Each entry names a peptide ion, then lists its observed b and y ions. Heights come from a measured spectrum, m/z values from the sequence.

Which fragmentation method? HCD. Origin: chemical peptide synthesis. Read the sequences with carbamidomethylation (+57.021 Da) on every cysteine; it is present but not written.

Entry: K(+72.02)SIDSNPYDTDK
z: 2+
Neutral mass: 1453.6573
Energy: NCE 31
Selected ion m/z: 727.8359
Ion m/z, Relative intensity, ion
147.113, 49, y1
262.140, 27, y2
288.155, 69, b2
363.187, 44, y3
401.239, 33, b3
470.206, 2, y8 2+
478.214, 35, y4
516.266, 18, b4
603.298, 5, b5
641.278, 6, y5
717.341, 8, b6
738.330, 100, y6
852.373, 26, y7
939.405, 46, y8
977.457, 2, b8
1054.432, 54, y9
1167.516, 65, y10
1193.532, 2, b10
1254.548, 39, y11

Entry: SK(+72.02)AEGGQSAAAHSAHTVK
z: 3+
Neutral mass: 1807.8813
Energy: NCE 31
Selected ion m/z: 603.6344
Ion m/z, Relative intensity, ion
147.113, 26, y1
246.181, 7, y2
288.155, 100, b2
347.229, 10, y3
359.193, 28, b3
365.672, 2, b7 2+
390.212, 2, y7 2+
425.730, 2, y8 2+
461.249, 6, y9 2+
480.225, 4, b10 2+
484.288, 8, y4
488.235, 3, b4
496.767, 2, y10 2+
540.283, 77, y11 2+
555.325, 1, y5
602.278, 3, b6
632.823, 4, y13 2+
642.357, 7, y6
661.334, 10, y14 2+
725.855, 13, y15 2+
730.337, 3, b7
731.837, 1, b15 2+
761.374, 68, y16 2+
779.416, 10, y7
850.453, 8, y8
921.490, 21, y9
959.443, 1, b10
992.527, 6, y10
1079.559, 13, y11
1321.661, 2, y14

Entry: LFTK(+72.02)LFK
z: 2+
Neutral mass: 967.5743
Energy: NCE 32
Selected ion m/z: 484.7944
Ion m/z, Relative intensity, ion
147.113, 21, y1
261.160, 20, b2
294.181, 20, y2
354.718, 2, y5 2+
362.207, 1, b3
407.265, 19, y3
428.252, 4, y6 2+
562.324, 9, b4
607.381, 17, y4
675.408, 1, b5
708.429, 100, y5
855.497, 48, y6

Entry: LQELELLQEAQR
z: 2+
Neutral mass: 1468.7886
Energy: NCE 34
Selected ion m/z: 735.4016
Ion m/z, Relative intensity, ion
175.119, 20, y1
242.150, 57, b2
303.178, 7, y2
371.193, 42, b3
374.215, 19, y3
484.277, 5, b4
503.257, 18, y4
613.319, 9, b5
631.316, 36, y5
726.403, 6, b6
744.400, 54, y6
857.484, 60, y7
986.527, 69, y8
1099.611, 53, y9
1228.653, 100, y10
1356.712, 2, y11

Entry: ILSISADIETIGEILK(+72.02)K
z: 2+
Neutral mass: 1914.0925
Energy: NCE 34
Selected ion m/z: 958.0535
Ion m/z, Relative intensity, ion
147.113, 16, y1
227.175, 89, b2
314.207, 100, b3
347.229, 75, y2
427.292, 12, b4
460.313, 59, y3
514.324, 2, b5
573.397, 40, y4
585.361, 5, b6
700.388, 13, b7
701.395, 2, y12 2+
702.440, 15, y5
759.461, 92, y6
872.545, 30, y7
973.593, 46, y8
1102.635, 68, y9
1215.719, 33, y10
1330.746, 40, y11
1342.710, 3, b13
1401.784, 34, y12
1488.816, 70, y13
1601.900, 8, y14
1688.932, 19, y15

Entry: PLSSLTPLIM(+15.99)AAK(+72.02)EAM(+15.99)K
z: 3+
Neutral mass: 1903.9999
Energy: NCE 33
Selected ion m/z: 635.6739
Ion m/z, Relative intensity, ion
147.113, 24, y1
211.144, 69, b2
294.148, 26, y2
298.176, 47, b3
347.676, 9, y5 2+
365.185, 37, y3
383.194, 7, y6 2+
385.208, 21, b4
492.230, 25, y8 2+
494.228, 39, y4
498.292, 23, b5
599.340, 94, b6
653.841, 9, y11 2+
694.344, 50, y5
696.393, 12, b7
765.381, 76, y6
809.477, 87, b8
836.418, 100, y7
922.561, 19, b9
983.454, 63, y8
1096.538, 17, y9
1209.622, 6, y10